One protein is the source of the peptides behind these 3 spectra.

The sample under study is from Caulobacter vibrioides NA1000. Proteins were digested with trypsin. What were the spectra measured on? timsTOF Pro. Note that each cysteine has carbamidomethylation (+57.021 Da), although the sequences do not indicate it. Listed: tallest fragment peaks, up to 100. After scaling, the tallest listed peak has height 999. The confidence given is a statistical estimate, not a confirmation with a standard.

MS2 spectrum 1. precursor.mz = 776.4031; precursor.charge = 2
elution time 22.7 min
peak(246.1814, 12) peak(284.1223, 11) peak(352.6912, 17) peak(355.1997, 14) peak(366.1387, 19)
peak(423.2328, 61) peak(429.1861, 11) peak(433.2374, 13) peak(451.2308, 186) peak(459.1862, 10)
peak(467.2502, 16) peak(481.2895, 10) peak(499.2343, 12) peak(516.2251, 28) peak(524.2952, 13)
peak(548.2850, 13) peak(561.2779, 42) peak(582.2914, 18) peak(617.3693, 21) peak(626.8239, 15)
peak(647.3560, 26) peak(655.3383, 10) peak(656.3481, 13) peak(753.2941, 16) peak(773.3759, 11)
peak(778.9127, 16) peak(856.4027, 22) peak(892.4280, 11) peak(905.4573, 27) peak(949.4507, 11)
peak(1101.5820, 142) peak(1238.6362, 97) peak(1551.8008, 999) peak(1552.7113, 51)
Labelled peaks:
| m/z | ion |
|---|---|
| 246.1814 | y2 |
| 352.6912 | b7++ |
| 423.2328 | a4 |
| 451.2308 | b4 |
| 548.2850 | b5 |
| 647.3560 | b6 |
| 655.3383 | y13++ |
| 905.4573 | y9 |
| 1101.5820 | y11 |
| 1238.6362 | y12 |
| 1551.8008 | parent |
Shortlist: {"LEAHPVGSTVEGEVK": "99%"}

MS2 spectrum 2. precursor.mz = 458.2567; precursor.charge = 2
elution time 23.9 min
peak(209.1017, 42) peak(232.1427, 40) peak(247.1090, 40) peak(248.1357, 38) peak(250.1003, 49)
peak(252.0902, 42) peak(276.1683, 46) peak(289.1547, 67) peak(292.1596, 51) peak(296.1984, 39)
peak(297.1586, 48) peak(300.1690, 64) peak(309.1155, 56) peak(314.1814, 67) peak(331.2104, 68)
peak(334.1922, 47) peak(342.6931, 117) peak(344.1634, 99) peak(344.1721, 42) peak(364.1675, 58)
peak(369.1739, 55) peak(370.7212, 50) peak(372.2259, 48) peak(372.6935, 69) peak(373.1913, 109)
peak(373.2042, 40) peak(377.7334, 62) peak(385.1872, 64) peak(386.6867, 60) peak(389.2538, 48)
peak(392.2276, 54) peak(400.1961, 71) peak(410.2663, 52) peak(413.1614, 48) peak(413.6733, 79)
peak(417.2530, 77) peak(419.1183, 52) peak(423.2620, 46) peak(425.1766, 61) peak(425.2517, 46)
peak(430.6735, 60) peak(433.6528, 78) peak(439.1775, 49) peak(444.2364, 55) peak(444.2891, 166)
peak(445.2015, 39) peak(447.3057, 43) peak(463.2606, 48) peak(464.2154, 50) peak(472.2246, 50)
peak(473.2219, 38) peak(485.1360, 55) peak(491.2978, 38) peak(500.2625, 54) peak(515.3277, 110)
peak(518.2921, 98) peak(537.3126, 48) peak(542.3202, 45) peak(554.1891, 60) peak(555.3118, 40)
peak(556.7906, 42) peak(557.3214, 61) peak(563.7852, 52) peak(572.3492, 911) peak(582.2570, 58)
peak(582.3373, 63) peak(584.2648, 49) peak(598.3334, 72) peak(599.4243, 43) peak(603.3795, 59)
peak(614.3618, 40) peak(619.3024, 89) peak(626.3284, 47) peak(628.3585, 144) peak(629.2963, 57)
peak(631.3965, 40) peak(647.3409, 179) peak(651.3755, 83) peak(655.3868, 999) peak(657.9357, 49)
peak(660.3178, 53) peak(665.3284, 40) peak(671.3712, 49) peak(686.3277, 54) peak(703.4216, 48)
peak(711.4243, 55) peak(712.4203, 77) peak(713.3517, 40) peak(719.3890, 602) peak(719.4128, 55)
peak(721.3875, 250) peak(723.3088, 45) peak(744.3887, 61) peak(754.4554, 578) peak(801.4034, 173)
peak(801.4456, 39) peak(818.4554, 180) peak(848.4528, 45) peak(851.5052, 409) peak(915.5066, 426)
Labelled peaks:
| m/z | ion |
|---|---|
| 232.1427 | y2 |
| 314.1814 | y3-NH3 |
| 331.2104 | y3 |
| 344.1634 | b3 |
| 444.2891 | y4 |
| 472.2246 | b5 |
| 515.3277 | y5 |
| 572.3492 | y6 |
| 655.3868 | y7-CH4SO |
| 719.3890 | y7 |
| 754.4554 | y8-CH4SO |
| 818.4554 | y8 |
| 915.5066 | parent |
Shortlist: {"PVM(ox)GAIVGR": "99%"}

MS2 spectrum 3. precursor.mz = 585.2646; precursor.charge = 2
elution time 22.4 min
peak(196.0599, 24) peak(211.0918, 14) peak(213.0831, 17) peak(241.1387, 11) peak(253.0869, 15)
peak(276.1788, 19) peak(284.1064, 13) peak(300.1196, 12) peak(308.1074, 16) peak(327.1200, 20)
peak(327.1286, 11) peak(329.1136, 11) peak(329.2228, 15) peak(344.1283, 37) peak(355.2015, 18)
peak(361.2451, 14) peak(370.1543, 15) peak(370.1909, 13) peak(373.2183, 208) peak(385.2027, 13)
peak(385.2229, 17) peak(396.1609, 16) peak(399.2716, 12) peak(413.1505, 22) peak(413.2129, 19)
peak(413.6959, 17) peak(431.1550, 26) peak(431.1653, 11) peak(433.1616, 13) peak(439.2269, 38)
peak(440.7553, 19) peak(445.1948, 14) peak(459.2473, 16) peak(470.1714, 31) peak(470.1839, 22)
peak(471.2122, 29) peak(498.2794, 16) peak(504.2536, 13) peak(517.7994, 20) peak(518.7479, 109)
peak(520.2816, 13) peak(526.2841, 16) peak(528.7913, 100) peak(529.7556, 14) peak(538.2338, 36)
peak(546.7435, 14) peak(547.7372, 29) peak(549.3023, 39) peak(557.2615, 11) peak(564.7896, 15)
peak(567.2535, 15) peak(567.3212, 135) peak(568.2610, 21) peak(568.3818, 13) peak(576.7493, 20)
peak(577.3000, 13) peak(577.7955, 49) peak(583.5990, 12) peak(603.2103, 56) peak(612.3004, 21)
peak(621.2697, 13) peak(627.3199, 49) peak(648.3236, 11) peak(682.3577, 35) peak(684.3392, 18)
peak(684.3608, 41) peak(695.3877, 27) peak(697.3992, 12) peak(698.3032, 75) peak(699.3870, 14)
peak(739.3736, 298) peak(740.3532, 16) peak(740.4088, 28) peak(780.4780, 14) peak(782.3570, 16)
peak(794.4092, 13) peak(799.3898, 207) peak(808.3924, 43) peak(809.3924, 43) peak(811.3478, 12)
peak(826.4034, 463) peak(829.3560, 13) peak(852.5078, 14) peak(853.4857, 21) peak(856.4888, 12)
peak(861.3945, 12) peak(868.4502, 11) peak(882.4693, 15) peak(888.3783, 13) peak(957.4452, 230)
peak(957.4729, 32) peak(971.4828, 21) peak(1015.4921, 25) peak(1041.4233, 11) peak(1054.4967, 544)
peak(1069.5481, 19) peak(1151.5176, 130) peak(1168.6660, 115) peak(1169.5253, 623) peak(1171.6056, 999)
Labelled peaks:
| m/z | ion |
|---|---|
| 213.0831 | b2 |
| 344.1283 | b3 |
| 370.1909 | y6++ |
| 413.1505 | b4-H2O |
| 431.1550 | b4 |
| 470.1714 | b5-H2O |
| 518.7479 | y9-H2O++ |
| 567.3212 | y4 |
| 576.7493 | parent-NH3++ |
| 603.2103 | b6 |
| 682.3577 | y5 |
| 739.3736 | y6 |
| 808.3924 | y7-H2O |
| 809.3924 | y7-NH3 |
| 826.4034 | y7 |
| 957.4452 | y8 |
| 1054.4967 | y9 |
| 1169.5253 | parent |
Shortlist: {"DPMSGDTYRK": "99%"}

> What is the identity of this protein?
30S ribosomal protein S1 (CCNA_03702, A0A0H3CCW5).

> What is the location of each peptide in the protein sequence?
PVMGAIVGR (117-125), LEAHPVGSTVEGEVK (368-382), DPMSGDTYRK (449-458).

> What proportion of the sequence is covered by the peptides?
The coverage comes to 34 of 569 residues, or 6%.